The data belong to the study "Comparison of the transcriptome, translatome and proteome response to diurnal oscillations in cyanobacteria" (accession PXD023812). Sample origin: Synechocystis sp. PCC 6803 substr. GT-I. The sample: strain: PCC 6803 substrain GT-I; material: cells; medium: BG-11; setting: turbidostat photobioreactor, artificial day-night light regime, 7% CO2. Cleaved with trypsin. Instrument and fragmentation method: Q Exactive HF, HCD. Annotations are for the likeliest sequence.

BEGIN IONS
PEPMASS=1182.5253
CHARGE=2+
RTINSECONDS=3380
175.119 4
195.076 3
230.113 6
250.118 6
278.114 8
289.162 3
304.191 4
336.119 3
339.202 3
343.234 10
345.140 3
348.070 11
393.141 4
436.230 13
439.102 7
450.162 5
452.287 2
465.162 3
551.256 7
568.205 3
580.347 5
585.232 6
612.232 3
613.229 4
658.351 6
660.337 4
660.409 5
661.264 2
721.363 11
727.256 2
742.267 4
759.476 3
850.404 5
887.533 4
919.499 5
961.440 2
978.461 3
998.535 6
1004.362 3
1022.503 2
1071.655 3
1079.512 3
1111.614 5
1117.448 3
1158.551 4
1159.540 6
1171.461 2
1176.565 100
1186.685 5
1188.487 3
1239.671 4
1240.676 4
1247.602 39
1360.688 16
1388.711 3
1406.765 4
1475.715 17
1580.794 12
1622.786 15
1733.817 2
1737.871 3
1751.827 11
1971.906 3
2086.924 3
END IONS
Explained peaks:
y1	175.12
TQ internal	230.11
a2	250.12
b2	278.11
y2	289.16
YDG internal	336.12
b3	393.14
y3	436.23
b4	450.16
DGYE internal	465.16
y4	551.26
a5	585.23
b5	613.23
y6	721.36
b6	742.27
y7	850.40
y8-NH3	961.44
y8	978.46
b8	1004.36
y9	1079.51
b9	1117.45
y10-H2O	1158.55
y10-NH3	1159.54
b10-NH3	1171.46
y10	1176.57
b10	1188.49
y11	1247.60
y12	1360.69
y13	1475.72
y14	1622.79
y15-H2O	1733.82
y15	1751.83
y17	1971.91
y18	2086.92
Candidates:
  NYDGYEFDLAPTQEGLDFNR | firm
Calculated mass: 2363.0342 Da
Precursor mass error: +0.8 ppm
Cleavages seen: 17 of 19
Source protein: Sll0236 protein (sll0236, P73902)
Residues: 201-220
Species: Synechocystis sp.
Neutral mass: 2363.036 Da